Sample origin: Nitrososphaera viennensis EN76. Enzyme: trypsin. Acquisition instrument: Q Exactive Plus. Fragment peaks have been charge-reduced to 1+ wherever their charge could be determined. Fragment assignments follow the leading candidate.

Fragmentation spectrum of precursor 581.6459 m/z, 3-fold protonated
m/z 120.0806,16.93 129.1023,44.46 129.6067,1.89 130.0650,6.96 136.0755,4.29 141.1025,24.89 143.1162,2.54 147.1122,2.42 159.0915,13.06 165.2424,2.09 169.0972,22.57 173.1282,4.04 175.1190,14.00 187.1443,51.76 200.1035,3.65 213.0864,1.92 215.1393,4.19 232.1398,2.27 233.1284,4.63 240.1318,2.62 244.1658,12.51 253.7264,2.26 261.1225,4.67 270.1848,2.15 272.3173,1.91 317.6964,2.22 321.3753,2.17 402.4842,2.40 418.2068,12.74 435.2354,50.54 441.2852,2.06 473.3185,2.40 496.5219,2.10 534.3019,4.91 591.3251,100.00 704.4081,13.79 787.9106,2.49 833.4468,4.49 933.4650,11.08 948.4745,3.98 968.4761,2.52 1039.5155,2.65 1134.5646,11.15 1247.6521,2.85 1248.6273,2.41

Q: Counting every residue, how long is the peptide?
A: Residues: 15.

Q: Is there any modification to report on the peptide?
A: None.

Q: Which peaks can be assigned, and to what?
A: 175.1190 [y(1)], 435.2354 [y(3)], 534.3019 [y(4)], 591.3251 [y(5)], 704.4081 [y(6)], 833.4468 [y(7)], 948.4745 [y(8)], 1134.5646 [y(9)], 1247.6521 [y(10)], 787.9106 [y(13)^2+], 169.0972 [b(2)], 240.1318 [b(3)], 1039.5155 [b(9)], 418.2068 [y(3)-NH3], 141.1025 [a(2)], 200.1035 [AQ internal], 233.1284 [PY-CO internal], 261.1225 [PY internal], 136.0755 [immonium Y], 159.0915 [immonium W]

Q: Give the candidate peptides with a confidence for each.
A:
- APAQKLWDEIGVPYR 99%

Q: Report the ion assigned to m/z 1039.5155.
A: The peak at m/z 1039.5155 comes from b(9), that is, the first 9 residues (APAQKLWDE), charge 1+.

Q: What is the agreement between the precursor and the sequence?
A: The theoretical m/z is 581.6457, which gives an error of +0.4 ppm.

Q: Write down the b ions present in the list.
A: b2, b3 and b9.

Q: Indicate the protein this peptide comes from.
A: Thiamine thiazole synthase (thi4, A0A060HED3), residues 83 to 97.